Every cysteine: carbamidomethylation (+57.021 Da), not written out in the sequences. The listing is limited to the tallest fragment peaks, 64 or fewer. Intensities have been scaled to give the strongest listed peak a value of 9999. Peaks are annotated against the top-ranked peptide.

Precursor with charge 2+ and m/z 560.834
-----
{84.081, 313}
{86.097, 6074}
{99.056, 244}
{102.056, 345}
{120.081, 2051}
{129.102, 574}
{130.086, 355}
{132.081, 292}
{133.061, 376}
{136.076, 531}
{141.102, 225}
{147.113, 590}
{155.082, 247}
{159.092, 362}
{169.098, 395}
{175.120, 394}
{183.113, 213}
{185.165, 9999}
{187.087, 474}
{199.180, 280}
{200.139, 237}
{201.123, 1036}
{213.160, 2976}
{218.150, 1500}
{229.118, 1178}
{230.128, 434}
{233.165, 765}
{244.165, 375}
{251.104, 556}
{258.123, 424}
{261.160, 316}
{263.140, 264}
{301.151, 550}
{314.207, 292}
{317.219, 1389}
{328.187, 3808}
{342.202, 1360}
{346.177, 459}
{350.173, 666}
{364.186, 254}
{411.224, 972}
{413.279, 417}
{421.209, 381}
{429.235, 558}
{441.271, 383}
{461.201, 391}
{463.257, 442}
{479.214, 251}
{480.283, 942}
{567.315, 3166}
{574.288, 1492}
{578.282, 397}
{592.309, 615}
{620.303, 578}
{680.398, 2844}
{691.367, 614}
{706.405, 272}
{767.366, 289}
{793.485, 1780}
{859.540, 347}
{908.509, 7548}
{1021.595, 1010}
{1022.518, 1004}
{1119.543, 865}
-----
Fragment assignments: 147.113 is y1; 218.150 is y2; 317.219 is y3; 480.283 is y4; 567.315 is y5; 680.398 is y6; 793.485 is y7; 908.509 is y8; 1021.595 is y9; 213.160 is b2; 328.187 is b3; 441.271 is b4; 129.102 is y1-H2O; 130.086 is y1-NH3; 200.139 is y2-H2O; 201.123 is y2-NH3; 463.257 is y4-NH3; 185.165 is a2; 413.279 is a4; 229.118 is int(LD); 251.104 is int(SY); 263.140 is int(YV); 314.207 is int(LIS); 342.202 is int(LDL); 346.177 is int(ISY-H2O); 350.173 is int(SYV); 364.186 is int(ISY); 421.209 is int(SYVA); 429.235 is int(DLIS); 84.081 is imm K-NH3; 86.097 is imm L/I; 136.076 is imm Y
Candidate: VLDLISYVAK
Match probability: 99%
Calculated monoisotopic mass: 1119.6540 Da; Share of listed intensity explained: 76%; Bond coverage: 9 of 9; Organism: Sordaria macrospora; Stretches of unproven order: none

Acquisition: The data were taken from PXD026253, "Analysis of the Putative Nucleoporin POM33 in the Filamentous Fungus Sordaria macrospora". The specimen is from Sordaria macrospora. Conditions of this sample: material: mycelium; medium: biomalt maize medium (BMM), liquid; time: 3 days growth; extract: anti-TagRFP-T pulldown, in-gel tryptic digest. The peptides come from proteins digested with trypsin. Tandem mass spectra were obtained on Q Exactive HF. Where isotope peaks gave a fragment's charge, it was converted to its singly charged m/z.